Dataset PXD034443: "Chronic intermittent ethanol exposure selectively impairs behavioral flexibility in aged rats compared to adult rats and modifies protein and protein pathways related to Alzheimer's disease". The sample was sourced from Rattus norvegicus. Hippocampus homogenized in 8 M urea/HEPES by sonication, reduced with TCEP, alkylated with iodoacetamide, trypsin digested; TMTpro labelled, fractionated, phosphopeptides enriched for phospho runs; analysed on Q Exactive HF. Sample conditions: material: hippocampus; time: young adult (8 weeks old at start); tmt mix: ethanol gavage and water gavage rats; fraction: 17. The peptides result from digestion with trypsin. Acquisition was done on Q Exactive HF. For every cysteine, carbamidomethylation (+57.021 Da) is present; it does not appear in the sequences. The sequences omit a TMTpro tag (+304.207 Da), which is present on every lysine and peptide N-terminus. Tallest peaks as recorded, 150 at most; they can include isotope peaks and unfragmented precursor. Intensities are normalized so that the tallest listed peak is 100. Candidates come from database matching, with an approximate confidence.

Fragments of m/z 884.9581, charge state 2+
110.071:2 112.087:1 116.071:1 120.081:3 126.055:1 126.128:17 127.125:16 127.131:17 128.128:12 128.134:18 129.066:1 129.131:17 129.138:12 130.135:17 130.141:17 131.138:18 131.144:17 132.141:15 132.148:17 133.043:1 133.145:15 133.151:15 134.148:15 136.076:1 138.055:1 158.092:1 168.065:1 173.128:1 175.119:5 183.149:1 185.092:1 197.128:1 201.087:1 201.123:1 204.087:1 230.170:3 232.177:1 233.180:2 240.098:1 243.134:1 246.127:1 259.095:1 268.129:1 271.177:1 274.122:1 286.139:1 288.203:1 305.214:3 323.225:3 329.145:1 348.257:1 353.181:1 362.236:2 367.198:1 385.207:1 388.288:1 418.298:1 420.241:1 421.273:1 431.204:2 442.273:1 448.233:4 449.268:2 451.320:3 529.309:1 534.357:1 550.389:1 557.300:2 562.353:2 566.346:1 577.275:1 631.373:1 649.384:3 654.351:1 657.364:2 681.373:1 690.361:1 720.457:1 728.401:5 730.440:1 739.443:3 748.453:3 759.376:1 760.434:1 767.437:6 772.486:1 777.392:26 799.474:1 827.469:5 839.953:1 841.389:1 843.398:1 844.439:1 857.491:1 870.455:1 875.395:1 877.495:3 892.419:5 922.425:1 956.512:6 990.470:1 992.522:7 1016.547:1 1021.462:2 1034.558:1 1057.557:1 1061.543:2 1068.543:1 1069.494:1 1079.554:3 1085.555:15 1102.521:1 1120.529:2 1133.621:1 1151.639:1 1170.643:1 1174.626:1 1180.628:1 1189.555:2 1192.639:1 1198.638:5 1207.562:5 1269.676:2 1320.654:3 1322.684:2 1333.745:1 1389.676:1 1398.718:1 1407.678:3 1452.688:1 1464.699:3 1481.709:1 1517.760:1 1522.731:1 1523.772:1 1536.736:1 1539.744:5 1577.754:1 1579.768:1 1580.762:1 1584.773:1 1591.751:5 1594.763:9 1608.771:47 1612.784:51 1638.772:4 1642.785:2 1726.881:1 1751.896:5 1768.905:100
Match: GSLSVEDSLECLR (99%)
Mods: only the fixed ones; Elemental formula: C67[13C]7H126N18[15N]2O27S; Precursor mass error: +1.1 ppm; Cleavages seen: 12 of 12; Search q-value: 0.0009; Protein's organism: Rattus norvegicus; Neutral mass: 1767.902 Da; Termini: one end was not made by the enzyme
Annotation: [(175.12, "y1"), (288.20, "y2"), (448.23, "y3"), (577.28, "y4"), (690.36, "y5"), (777.39, "y6"), (892.42, "y7"), (1021.46, "y8"), (1120.53, "y9"), (1207.56, "y10"), (1320.65, "y11"), (1407.68, "y12"), (362.24, "b1"), (449.27, "b2"), (562.35, "b3"), (649.38, "b4"), (748.45, "b5"), (877.50, "b6"), (992.52, "b7"), (1079.55, "b8"), (1192.64, "b9"), (1481.71, "b11"), (158.09, "y1-NH3"), (271.18, "y2-NH3"), (431.20, "y3-NH3"), (759.38, "y6-H2O"), (875.40, "y7-NH3"), (1102.52, "y9-H2O"), (1189.56, "y10-H2O"), (1389.68, "y12-H2O"), (631.37, "b4-H2O"), (730.44, "b5-H2O"), (1061.54, "b8-H2O"), (1174.63, "b9-H2O"), (421.27, "a2"), (534.36, "a3"), (720.46, "a5"), (1768.91, "p"), (112.09, "immonium R-NH3"), (133.04, "immonium C(cam)"), (305.21, "intact tag"), (126.13, "reporter ion"), (127.13, "reporter ion"), (127.13, "reporter ion"), (128.13, "reporter ion"), (128.13, "reporter ion"), (129.13, "reporter ion"), (129.14, "reporter ion"), (130.14, "reporter ion"), (130.14, "reporter ion"), (131.14, "reporter ion"), (131.14, "reporter ion"), (132.14, "reporter ion"), (132.15, "reporter ion"), (133.15, "reporter ion"), (133.15, "reporter ion"), (134.15, "reporter ion")]